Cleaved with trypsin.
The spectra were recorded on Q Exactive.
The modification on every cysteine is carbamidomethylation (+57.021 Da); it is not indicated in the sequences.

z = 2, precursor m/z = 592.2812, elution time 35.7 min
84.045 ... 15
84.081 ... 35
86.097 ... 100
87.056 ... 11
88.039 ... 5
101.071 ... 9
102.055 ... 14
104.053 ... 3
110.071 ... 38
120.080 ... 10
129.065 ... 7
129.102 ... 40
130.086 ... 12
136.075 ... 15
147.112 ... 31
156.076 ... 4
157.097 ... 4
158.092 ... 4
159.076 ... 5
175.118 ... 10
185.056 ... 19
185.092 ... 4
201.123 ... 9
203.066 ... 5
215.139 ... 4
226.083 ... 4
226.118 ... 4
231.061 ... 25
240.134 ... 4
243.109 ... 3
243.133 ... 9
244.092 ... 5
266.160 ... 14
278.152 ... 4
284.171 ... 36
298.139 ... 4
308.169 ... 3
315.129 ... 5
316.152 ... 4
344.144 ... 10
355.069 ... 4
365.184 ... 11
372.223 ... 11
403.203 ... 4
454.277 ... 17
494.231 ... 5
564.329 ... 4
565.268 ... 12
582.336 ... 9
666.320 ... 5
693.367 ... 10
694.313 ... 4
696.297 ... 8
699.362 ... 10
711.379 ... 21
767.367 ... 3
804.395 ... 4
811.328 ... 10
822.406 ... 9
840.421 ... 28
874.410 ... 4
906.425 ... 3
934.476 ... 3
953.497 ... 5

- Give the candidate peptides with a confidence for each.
  DDLEEQGIHK (confidence 99%)

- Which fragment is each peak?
  y1 at 147.11; y2 at 284.17; y4 at 454.28; y5 at 582.34; y6 at 711.38; y7 at 840.42; y8 at 953.50; b2 at 231.06; b3 at 344.14; y1-H2O at 129.10; y1-NH3 at 130.09; y2-H2O at 266.16; y6-H2O at 693.37; y7-H2O at 822.41; a1 at 88.04; a2 at 203.07; a3 at 316.15; internal-LE-CO at 215.14; internal-LE at 243.13; internal-GIH at 308.17; internal-EQG at 315.13; immonium E-H2O at 84.05; immonium K-NH3 at 84.08; immonium L/I at 86.10; immonium Q at 101.07; immonium E at 102.06; immonium H at 110.07

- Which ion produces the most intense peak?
  The ion at m/z 86.097 is immonium L/I, corresponding to the immonium ion of leucine or isoleucine.

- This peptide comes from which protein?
  DOCK1 (MEDL_5182, A0A8S3Q4U3), residues 590 to 599.